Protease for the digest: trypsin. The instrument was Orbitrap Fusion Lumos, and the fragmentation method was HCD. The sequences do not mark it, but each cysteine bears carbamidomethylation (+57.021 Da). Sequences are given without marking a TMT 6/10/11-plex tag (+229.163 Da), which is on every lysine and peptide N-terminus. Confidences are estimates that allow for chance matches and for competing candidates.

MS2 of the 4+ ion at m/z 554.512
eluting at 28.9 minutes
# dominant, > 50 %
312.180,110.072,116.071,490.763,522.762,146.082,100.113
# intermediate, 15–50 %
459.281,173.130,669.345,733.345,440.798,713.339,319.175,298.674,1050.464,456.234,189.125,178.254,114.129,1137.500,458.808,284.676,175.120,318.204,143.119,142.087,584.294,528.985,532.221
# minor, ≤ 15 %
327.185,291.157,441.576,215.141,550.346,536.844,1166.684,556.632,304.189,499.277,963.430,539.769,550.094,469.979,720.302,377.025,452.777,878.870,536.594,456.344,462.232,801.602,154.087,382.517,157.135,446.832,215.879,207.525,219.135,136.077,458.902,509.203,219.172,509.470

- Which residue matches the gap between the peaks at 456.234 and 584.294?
  Peak-to-peak difference 128.060; matches glutamine (Q), residue mass 128.059.

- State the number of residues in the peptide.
  19 residues.

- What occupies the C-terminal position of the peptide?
  Arginine, R.

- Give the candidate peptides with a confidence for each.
  TQHGSGSGHSSSYEQHGSR
Confidence: high, 99%

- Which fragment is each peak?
    110.072 immonium H
  459.281 b2
  713.339 y6
  319.175 y3
  298.674 b3(2+)
  1050.464 y9
  456.234 y4
  1137.500 y10
  175.120 y1
  584.294 y5
  327.185 b4(2+)
  963.430 y8
  539.769 b9(2+)
  878.870 y17(2+)
  462.232 b8-H2O(2+)
  136.077 immonium Y

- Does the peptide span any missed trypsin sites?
  Count: 0.

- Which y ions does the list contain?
  y1, y3, y4, y5, y6, y8, y9, y10 and y17.

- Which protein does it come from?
  Hornerin (HRNR, Q86YZ3, Homo sapiens), residues 945 to 963.